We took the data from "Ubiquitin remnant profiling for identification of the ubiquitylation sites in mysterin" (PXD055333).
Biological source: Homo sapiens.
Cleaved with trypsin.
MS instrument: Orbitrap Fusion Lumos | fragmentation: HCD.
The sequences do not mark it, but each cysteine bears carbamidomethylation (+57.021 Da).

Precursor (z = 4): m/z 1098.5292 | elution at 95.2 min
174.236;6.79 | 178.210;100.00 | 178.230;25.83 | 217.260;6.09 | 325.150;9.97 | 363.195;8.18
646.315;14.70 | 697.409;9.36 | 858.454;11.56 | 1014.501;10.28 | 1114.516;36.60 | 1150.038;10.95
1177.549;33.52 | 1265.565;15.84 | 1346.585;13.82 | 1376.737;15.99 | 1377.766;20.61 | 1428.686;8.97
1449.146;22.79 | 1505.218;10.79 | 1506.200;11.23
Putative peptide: ISGLGGMK[+114.0429]PNTLVLGFYDDAPPQDHFLTDPAFSEPADSTR - 0.60
Annotation: 363.195 y3 | 646.315 y6 | 858.454 b8 | 1114.516 y20 2+ | 1150.038 y21 2+ | 1177.549 y11 | 1346.585 y24 2+